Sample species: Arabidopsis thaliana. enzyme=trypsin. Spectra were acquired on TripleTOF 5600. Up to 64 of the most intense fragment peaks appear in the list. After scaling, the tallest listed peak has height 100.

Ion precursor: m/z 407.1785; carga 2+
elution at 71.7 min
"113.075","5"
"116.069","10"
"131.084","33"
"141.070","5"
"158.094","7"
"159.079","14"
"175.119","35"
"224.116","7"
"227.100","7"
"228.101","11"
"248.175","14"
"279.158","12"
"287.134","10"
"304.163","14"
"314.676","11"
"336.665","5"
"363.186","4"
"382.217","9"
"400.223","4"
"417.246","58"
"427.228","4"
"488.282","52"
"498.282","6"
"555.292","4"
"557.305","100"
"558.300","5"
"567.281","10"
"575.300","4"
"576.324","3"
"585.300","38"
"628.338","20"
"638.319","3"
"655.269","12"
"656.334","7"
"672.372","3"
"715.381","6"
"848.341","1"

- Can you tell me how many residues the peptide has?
  It contains 7 residues.

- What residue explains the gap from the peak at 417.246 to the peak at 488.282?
  The spacing comes out at 71.036. That corresponds to alanine (A), residue mass 71.037.

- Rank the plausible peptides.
  SAS(ph)ALER
Estimated probability: 0.99
Close rivals: none

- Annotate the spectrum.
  {"a2": 131.084, "y1-17": 158.094, "b2": 159.079, "y1": 175.119, "b3-98": 228.101, "y5-98^2": 279.158, "y2-17": 287.134, "y2": 304.163, "y6-98^2": 314.676, "y3-17": 400.223, "y3": 417.246, "y4": 488.282, "y5-98": 557.305, "y6-98": 628.338}

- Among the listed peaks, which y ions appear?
  y1, y2, y3 and y4.

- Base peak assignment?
  m/z 557.305 is y5-98: the last 5 residues (SALER), charge 1+ after loss of phosphoric acid.